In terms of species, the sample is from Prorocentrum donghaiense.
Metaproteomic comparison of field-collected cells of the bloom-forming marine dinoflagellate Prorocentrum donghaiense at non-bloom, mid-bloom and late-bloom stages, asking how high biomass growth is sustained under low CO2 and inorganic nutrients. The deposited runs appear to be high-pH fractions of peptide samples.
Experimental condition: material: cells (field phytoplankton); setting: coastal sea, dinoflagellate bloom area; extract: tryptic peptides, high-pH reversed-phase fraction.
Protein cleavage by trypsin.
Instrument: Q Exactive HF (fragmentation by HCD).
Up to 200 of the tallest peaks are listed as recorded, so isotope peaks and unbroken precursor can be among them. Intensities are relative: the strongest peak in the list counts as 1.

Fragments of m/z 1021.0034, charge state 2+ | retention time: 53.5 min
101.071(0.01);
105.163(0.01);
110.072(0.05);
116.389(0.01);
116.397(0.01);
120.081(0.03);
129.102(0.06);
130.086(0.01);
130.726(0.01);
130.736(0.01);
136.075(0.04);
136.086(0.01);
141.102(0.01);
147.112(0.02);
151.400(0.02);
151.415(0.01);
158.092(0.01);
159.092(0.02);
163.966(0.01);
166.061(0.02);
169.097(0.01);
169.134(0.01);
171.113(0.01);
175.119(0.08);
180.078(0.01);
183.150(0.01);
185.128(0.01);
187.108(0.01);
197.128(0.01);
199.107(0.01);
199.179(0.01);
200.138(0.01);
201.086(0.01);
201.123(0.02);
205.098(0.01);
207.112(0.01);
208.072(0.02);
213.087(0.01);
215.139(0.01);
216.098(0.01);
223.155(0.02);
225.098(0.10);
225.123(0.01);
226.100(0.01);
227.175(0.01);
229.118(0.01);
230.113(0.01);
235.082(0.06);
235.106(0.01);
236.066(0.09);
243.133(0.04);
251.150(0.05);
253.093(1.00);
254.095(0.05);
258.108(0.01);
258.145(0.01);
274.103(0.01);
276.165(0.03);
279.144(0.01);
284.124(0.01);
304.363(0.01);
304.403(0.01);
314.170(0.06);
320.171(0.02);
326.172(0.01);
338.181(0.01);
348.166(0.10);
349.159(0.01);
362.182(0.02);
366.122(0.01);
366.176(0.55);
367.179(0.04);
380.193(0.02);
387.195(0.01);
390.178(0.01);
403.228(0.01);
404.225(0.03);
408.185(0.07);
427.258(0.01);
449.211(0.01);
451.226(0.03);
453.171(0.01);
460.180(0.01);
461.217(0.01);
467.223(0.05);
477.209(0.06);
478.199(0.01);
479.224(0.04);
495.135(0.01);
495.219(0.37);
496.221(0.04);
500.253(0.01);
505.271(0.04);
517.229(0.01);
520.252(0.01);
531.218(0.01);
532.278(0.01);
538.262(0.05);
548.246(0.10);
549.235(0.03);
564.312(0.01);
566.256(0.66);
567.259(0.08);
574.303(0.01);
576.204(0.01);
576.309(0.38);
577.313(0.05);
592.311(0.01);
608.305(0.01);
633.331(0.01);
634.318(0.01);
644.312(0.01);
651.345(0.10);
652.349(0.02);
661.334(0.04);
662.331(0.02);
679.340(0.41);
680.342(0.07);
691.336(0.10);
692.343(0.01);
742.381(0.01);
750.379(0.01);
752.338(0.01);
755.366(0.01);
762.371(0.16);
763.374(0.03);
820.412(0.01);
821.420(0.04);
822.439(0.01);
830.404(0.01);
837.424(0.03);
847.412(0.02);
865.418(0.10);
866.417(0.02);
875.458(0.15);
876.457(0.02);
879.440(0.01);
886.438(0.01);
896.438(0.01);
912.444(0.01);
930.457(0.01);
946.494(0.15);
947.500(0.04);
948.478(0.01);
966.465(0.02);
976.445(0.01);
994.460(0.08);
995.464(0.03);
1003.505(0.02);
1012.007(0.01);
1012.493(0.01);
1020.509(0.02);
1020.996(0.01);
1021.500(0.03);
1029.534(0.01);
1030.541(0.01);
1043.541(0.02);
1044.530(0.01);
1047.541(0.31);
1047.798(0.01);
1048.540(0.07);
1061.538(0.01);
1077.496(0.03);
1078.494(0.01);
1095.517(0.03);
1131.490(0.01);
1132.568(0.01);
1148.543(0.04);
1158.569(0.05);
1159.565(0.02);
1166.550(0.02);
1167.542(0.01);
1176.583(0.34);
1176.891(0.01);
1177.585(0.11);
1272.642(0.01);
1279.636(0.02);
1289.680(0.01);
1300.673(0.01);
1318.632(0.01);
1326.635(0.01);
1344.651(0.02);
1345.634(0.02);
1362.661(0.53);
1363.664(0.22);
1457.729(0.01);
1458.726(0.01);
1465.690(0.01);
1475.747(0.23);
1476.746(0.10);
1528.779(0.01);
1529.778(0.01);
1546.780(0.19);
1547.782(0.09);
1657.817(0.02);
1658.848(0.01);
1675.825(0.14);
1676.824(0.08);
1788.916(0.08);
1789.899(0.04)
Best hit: DHLEALWQ(deam)TALADATQTR (confident)
Theoretical neutral mass: 2039.9912 Da | Mass error: +0.5 ppm | Bond coverage: 16 of 17 | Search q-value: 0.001 | From protein: Uncharacterized protein (PCOR1329_LOCUS84527, A0ABN9YC32) | Protein positions: 172-189
Peak identities:
- 101.071: imm Q
- 110.072: imm H
- 158.092: y1-NH3
- 159.092: imm W
- 175.119: y1
- 185.128: AL internal
- 201.086: EA internal
- 215.139: LE-CO internal
- 223.155: HL-CO internal
- 225.098: a2
- 225.123: LE-H2O internal
- 226.100: a2 M+1
- 230.113: TQ internal
- 235.082: b2-H2O
- 243.133: LE internal
- 251.150: HL internal
- 253.093: b2
- 254.095: b2 M+1
- 258.108: ADA internal
- 276.165: y2
- 314.170: LEA internal
- 338.181: a3
- 348.166: b3-H2O
- 362.182: HLE-H2O internal
- 366.176: b3
- 367.179: b3 M+1
- 380.193: HLE internal
- 387.195: y3-NH3
- 404.225: y3
- 427.258: LEAL internal
- 451.226: HLEA internal
- 467.223: a4
- 477.209: b4-H2O
- 495.219: b4
- 496.221: b4 M+1
- 500.253: EALW internal
- 505.271: y4
- 538.262: a5
- 548.246: b5-H2O
- 566.256: b5
- 567.259: b5 M+1
- 576.309: y5
- 577.313: y5 M+1
- 651.345: a6
- 652.349: a6 M+1
- 661.334: b6-H2O
- 679.340: b6
- 680.342: b6 M+1
- 691.336: y6
- 692.343: y6 M+1
- 762.371: y7
- 763.374: y7 M+1
- 837.424: a7
- 847.412: b7-H2O
- 865.418: b7
- 866.417: b7 M+1
- 875.458: y8
- 876.457: y8 M+1
- 886.438: y16-NH3(2+)
- 946.494: y9
- 947.500: y9 M+1
- 966.465: a8
- 976.445: b8-H2O
- 994.460: b8
- 995.464: b8 M+1
- 1012.493: p-NH3(2+)
- 1020.996: p(2+)
- 1029.534: y10-H2O
- 1030.541: y10-H2O M+1
- 1047.541: y10
- 1048.540: y10 M+1
- 1077.496: b9-H2O
- 1078.494: b9-H2O M+1
- 1095.517: b9
- 1148.543: b10-H2O
- 1158.569: y11-H2O
- 1159.565: y11-H2O M+1
- 1166.550: b10
- 1176.583: y11
- 1177.585: y11 M+1
- 1279.636: b11
- 1344.651: y12-H2O
- 1345.634: y12-NH3
- 1362.661: y12
- 1363.664: y12 M+1
- 1457.729: y13-H2O
- 1458.726: y13-NH3
- 1465.690: b13
- 1475.747: y13
- 1476.746: y13 M+1
- 1528.779: y14-H2O
- 1529.778: y14-H2O M+1
- 1546.780: y14
- 1547.782: y14 M+1
- 1657.817: y15-H2O
- 1675.825: y15
- 1676.824: y15 M+1
- 1788.916: y16